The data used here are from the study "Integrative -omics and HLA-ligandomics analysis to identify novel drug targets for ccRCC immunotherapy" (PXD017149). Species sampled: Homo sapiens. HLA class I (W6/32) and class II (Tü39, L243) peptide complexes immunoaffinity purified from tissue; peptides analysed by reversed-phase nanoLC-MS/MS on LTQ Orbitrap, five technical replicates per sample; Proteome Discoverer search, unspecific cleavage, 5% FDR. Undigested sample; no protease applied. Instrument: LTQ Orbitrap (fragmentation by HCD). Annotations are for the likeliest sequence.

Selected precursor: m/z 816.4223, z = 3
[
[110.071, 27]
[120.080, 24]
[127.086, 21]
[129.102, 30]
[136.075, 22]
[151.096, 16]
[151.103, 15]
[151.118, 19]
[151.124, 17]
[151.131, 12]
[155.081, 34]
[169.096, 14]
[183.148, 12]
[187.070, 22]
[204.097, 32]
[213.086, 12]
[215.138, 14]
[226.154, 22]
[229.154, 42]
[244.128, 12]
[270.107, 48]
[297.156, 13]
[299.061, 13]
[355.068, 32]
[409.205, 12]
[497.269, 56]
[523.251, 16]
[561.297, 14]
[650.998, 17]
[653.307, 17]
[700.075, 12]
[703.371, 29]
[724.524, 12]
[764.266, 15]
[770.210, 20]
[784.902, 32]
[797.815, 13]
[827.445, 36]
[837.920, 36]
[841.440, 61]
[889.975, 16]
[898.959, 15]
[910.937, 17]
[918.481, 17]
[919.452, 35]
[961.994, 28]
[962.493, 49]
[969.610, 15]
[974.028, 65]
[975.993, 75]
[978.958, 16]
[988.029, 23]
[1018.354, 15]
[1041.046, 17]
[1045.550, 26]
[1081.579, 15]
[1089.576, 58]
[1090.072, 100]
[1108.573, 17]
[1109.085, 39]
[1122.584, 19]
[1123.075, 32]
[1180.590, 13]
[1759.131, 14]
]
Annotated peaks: 204.10 = y2 +NA | 497.27 = y5 +PPV | 1041.05 = y18 2+ | 1089.58 = y19 2+ +P | 155.08 = b2 +GP | 270.11 = b3 +D | 523.25 = b6 +PGV | 837.92 = b15 2+ | 919.45 = b16 2+ +Y | 975.99 = b17 2+ +I | 1122.58 = b20 2+ +PPV | 187.07 = y2-NH3 | 910.94 = b16-NH3 2+ | 127.09 = a2 | 120.08 = immonium F | 136.08 = immonium Y | 1090.07 = y19 2+ isotope
Best match: GPDPGVPAYRFVRFDYIPPVNA
Est. probability: 90%
Modified residues: none
Chemical formula: C116H167N29O30
Calculated mass: 2446.2434 Da
Error: +0.7 ppm
Bonds covered: 8 of 21
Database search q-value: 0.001
Taxon: Homo sapiens
Order taken from the database: G1-P2, G5-V6, P7-D15, P18-V20, N21-A22